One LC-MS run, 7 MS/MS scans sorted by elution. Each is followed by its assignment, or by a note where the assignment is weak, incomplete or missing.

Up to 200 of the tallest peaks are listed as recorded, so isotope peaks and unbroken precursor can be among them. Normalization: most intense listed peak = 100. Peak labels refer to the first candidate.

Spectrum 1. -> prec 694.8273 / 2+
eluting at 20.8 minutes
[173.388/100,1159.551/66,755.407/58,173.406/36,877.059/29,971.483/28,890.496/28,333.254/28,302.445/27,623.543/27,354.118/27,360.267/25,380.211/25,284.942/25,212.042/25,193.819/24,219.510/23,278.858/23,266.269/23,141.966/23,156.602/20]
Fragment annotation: 755.407 = y7; 971.483 = y9; 1159.551 = y11
Candidates, best first:
1) TQGMSEPEPSAVR, 0.85
Cleavages seen: 3 of 12; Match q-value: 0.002; Protein's organism: Ferrimicrobium acidiphilum; Order taken from the database: T1-Q2, G3-M4, S5-E6, P7-R13

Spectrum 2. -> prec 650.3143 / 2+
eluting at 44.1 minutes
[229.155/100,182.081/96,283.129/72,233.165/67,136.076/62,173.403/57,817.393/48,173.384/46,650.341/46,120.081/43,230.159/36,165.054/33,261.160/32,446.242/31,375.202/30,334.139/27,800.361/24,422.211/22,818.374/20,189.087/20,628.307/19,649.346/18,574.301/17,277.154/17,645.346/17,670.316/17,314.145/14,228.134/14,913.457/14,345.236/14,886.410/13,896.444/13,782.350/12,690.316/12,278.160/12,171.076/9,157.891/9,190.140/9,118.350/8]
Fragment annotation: 182.081 = y1; 283.129 = y2; 261.160 = b2; 375.202 = b3; 446.242 = b4; 574.301 = b5; 645.346 = b6; 817.393 = b8; 628.307 = b6-NH3; 800.361 = b8-NH3; 913.457 = b9-NH3; 233.165 = a2; 171.076 = int. ST-H2O; 189.087 = int. ST; 228.134 = int. LN; 314.145 = int. NAQ; 120.081 = imm F; 136.076 = imm Y
Candidates, best first:
1) FLNAQAGDLSTY, 0.99
Cleavages seen: 8 of 11; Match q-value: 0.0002; Protein's organism: Ferrimicrobium acidiphilum; Order taken from the database: F1-L2, G7-D8, L9-S10

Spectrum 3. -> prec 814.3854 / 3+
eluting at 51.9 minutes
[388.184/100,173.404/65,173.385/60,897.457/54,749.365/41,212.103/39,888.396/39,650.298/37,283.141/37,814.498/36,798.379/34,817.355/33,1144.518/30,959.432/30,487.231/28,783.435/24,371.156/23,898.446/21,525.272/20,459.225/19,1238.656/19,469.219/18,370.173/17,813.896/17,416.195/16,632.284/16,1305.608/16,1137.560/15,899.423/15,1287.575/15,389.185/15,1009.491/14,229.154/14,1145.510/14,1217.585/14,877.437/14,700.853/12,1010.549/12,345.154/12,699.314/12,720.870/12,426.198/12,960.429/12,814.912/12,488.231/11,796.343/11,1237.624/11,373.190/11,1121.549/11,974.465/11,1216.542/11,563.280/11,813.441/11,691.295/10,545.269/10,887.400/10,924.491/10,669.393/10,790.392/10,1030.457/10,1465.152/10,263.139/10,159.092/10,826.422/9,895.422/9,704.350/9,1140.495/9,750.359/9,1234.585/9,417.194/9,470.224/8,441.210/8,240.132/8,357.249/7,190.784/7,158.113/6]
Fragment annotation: 388.184 = y4; 459.225 = y5; 796.343 = y8; 895.422 = y9; 345.154 = b3; 416.195 = b4; 487.231 = b5; 650.298 = b6; 749.365 = b7; 974.465 = b10; 1121.549 = b11; 370.173 = y4-H2O; 371.156 = y4-NH3; 441.210 = y5-H2O; 469.219 = b5-H2O; 632.284 = b6-H2O; 283.141 = int. APN; 373.190 = int. PGAF; 426.198 = int. PDNV; 525.272 = int. PDNVV; 159.092 = imm W; 389.185 = y4 13C; 417.194 = b4 13C; 470.224 = b5-H2O 13C; 488.231 = b5 13C
Candidates, best first:
1) SAWAAYVPGAFPDNVVSYSAPNAS, 0.90
Cleavages seen: 11 of 23; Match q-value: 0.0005; Protein's organism: Ferrimicrobium acidiphilum; Order taken from the database: S1-W3, P8-A10, P12-V15, S17-S19, P21-S24

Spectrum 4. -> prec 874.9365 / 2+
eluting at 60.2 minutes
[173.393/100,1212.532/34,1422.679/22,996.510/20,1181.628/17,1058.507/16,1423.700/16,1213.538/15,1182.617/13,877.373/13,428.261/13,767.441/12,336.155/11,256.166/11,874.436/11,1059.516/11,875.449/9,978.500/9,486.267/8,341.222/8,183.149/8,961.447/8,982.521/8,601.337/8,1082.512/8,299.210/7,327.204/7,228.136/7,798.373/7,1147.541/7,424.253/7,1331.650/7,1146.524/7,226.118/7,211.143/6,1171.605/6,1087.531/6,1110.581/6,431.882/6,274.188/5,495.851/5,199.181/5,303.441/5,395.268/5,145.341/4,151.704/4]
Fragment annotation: 336.155 = y3; 1212.532 = y11; 1422.679 = y13; 256.166 = b3; 327.204 = b4; 424.253 = b5; 299.210 = a4; 1213.538 = y11 13C
Candidates, best first:
1) VGVAPLPTFSGHSYPGY, 0.80

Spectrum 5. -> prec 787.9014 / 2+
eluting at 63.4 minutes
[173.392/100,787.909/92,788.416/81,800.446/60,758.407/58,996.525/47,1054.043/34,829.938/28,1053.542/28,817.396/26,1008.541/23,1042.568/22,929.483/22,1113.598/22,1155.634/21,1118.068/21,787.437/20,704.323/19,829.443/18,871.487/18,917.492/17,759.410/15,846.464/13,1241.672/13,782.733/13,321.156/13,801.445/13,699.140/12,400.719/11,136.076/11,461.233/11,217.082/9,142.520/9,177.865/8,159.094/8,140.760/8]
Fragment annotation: 461.233 = y5; 758.407 = y8; 871.487 = y9; 1008.541 = y10; 1155.634 = y11; 704.323 = b7; 817.396 = b8; 136.076 = imm Y; 759.410 = y8 13C
Candidates, best first:
1) AGGYAFHLPTVADAGK, 0.90
Cleavages seen: 5 of 15; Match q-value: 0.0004; Protein's organism: Ferrimicrobium acidiphilum; Order taken from the database: A1-A5, P9-V11, A12-K16

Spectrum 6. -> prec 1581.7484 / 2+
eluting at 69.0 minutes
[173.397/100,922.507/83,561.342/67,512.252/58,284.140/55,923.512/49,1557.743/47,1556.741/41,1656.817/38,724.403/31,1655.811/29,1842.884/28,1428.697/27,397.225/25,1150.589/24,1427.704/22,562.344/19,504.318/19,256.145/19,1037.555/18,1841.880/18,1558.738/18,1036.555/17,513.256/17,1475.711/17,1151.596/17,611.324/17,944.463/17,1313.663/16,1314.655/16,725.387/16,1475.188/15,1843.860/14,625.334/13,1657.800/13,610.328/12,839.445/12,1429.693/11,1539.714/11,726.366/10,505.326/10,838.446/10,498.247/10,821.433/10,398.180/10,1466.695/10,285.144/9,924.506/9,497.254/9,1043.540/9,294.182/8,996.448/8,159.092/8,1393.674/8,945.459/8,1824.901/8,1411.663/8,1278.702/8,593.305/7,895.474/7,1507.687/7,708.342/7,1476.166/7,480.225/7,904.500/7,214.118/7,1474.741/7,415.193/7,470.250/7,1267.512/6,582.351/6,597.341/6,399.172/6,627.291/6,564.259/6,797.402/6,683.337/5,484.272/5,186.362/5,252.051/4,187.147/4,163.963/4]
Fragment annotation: 294.182 = y2; 504.318 = y4; 561.342 = y5; 724.403 = y6; 922.507 = y8; 1036.555 = y9; 1150.589 = y10; 1313.663 = y11; 1428.697 = y12; 1557.743 = y13; 1656.817 = y14; 1842.884 = y15; 1475.188 = y24^2; 214.118 = b2; 497.254 = b4; 610.328 = b5; 838.446 = b7; 895.474 = b8; 904.500 = y8-H2O; 1411.663 = y12-NH3; 1539.714 = y13-H2O; 1824.901 = y15-H2O; 1466.695 = y24-NH3^2; 480.225 = b4-NH3; 593.305 = b5-NH3; 708.342 = b6-NH3; 821.433 = b7-NH3; 256.145 = int. PW-CO; 284.140 = int. PW; 397.225 = int. PWI; 512.252 = int. PWID; 625.334 = int. PWIDL; 159.092 = imm W; 285.144 = int. PW 13C; 505.326 = y4 13C; 513.256 = int. PWID 13C; 562.344 = y5 13C; 923.512 = y8 13C; 1037.555 = y9 13C; 1151.596 = y10 13C; 1314.655 = y11 13C; 1429.693 = y12 13C; 1558.738 = y13 13C
Candidates, best first:
1) VNPWIDLGFDYWVEN(+0.98)YNNPTYGPLFK, 0.35

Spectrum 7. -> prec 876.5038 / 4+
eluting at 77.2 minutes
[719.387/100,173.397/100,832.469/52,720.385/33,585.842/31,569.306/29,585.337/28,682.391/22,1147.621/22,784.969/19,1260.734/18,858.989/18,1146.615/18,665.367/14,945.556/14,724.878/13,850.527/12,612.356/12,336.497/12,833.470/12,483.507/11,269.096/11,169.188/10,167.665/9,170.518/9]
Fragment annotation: 719.387 = y6; 832.469 = y7; 945.556 = y8; 784.969 = y14^2; 569.306 = b6; 682.391 = b7; 665.367 = b7-NH3; 720.385 = y6 13C; 833.470 = y7 13C
Candidates, best first:
1) VNQAGVIPIIFASSILYFPVLLSNIIPVNSFR as its M+1 isotope, 0.60

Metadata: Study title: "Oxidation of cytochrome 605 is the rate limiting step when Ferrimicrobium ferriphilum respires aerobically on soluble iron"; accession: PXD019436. Organism(s): Ferrimicrobium acidiphilum DSM 19497. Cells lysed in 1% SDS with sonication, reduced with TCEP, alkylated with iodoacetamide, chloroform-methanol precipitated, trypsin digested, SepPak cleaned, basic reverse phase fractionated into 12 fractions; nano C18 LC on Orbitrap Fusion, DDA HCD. The sample: run type: fraction series; strain: DSM 19497; material: cells; fraction: basic reverse phase fraction 01. The digesting enzyme was trypsin. The measurements used Orbitrap Fusion as the mass spectrometer and HCD for fragmentation.